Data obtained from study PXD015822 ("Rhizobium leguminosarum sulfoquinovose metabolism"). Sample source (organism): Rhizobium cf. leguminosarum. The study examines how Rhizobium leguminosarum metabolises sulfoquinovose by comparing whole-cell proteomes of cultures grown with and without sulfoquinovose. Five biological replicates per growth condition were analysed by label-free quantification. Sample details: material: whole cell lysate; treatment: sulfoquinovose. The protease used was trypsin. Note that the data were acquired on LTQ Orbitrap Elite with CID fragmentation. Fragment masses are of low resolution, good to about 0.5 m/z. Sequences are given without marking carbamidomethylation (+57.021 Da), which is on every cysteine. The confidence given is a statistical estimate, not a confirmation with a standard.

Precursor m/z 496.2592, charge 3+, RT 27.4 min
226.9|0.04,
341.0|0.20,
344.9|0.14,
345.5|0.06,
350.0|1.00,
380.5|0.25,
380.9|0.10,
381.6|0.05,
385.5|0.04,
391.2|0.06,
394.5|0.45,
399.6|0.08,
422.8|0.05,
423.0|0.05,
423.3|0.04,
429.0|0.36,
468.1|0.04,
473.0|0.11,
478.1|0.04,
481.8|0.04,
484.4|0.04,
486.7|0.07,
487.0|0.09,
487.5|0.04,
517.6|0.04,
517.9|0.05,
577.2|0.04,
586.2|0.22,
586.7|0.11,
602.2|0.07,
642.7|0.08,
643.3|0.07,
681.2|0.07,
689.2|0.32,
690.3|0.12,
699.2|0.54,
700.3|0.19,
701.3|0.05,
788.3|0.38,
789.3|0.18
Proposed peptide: SDIHVHVPEGATPK, probability 99%
Modified residues: none
Matched intensity: 74%
Backbone bonds with an ion: 8 of 13
Marked peaks:
ion	m/z
y7-H2O^2	341.0
y3 or b6^2	344.9
y7^2	350.0
b7^2	394.5
y8^2	399.6
y12^3	429.0
y9^2	468.1
y5	473.0
y10^2	517.6
y11^2	586.2
y6	602.2
y12^2	642.7
y7-H2O	681.2
b6	689.2
b6 13C	690.3
y7	699.2
b7	788.3
b7 13C	789.3